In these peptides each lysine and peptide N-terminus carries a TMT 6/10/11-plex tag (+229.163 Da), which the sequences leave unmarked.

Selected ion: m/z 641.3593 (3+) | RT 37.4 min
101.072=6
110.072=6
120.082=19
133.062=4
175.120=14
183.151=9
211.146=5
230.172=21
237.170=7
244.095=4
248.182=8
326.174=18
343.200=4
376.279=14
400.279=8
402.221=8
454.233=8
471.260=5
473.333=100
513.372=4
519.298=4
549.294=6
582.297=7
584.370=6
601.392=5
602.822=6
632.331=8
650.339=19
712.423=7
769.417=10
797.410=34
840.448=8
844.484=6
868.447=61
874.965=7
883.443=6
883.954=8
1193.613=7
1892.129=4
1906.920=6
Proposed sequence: GDFTFAPLDQQPK - secure
PTMs: only the fixed ones | Molecular formula: C83[13C]8H138N18[15N]2O25 | Calculated mass: 1921.0351 Da | Share of listed intensity explained: 82% | Bonds covered: 10 of 12 | Measured neutral mass: 1921.056 Da | Order taken from the database: G1-D2, P7-L8
Fragment assignments:
- 376.279: y1
- 473.333: y2
- 237.170: y2^2+
- 601.392: y3
- 844.484: y5
- 402.221: b2
- 549.294: b3
- 650.339: b4
- 797.410: b5
- 868.447: b6
- 1193.613: b9
- 584.370: y3-NH3
- 712.423: y4-NH3
- 519.298: y7-NH3^2+
- 632.331: b4-H2O
- 769.417: a5
- 840.448: a6
- 183.151: internal PL-CO
- 211.146: internal PL
- 244.095: internal DQ
- 326.174: internal PLD
- 454.233: internal PLDQ
- 582.297: internal PLDQQ
- 101.072: imm. Q
- 120.082: imm. F
- 230.172: whole tag

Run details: A single TMT-labelled proteomics run of an Erwinia sample, apparently testing acquisition settings (Top10 HCD, isolation width 2, stepped collision energy 45, 60 min gradient). Protein cleavage by trypsin. Fragment ions were generated by HCD.